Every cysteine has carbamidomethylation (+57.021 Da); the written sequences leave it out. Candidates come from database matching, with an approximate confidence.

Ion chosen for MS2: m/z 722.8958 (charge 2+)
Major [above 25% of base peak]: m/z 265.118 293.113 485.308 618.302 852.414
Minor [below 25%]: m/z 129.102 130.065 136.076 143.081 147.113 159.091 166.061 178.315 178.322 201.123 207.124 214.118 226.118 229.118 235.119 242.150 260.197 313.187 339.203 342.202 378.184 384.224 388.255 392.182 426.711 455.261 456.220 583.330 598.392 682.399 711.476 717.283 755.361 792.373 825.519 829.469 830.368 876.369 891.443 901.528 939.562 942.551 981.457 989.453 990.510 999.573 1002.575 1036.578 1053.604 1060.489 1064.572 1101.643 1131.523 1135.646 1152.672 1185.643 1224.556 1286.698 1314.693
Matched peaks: 129.102 = y(1)-H2O; 136.076 = imm(Y); 147.113 = y(1); 201.123 = int(EV-CO); 214.118 = int(VN); 226.118 = int(PQ); 229.118 = int(EV); 242.150 = int(QI); 260.197 = y(2); 265.118 = a(2); 293.113 = b(2); 339.203 = int(LPQ); 388.255 = y(3); 392.182 = b(3); 455.261 = int(NNLL); 456.220 = int(NNNL); 485.308 = y(4); 598.392 = y(5); 711.476 = y(6); 717.283 = b(6)-NH3; 825.519 = y(7); 830.368 = b(7)-NH3; 939.562 = y(8); 1036.578 = y(9)-NH3; 1053.604 = y(9); 1135.646 = y(10)-NH3; 1152.672 = y(10)
Potential peptides:
- YEVNNNLLPQIK (0.99)
Formula: C65H105N17O20 | Calculated mass: 1443.7722 Da | Error: +3.4 ppm | Matched intensity: 51% | Precursor neutral mass: 1443.777 Da | Stretches of unproven order: Y1-E2
Further peaks fit a co-eluting peptide: RNQAIVFLGWEPHPMNTR (3+, m/z 722.71): 583.330 = b(5); 618.302 = y(5); 682.399 = b(6); 755.361 = y(6); 829.469 = b(7); 852.414 = y(7); 942.551 = b(8); 981.457 = y(8); 999.573 = b(9); 1224.556 = y(10); 1314.693 = b(11)

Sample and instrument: Sample details: organism: Homo sapiens; method: Orbitrap Fusion Lumos, trypsin digest, EThcD. Protease for the digest: trypsin. The fragmentation method was HCD.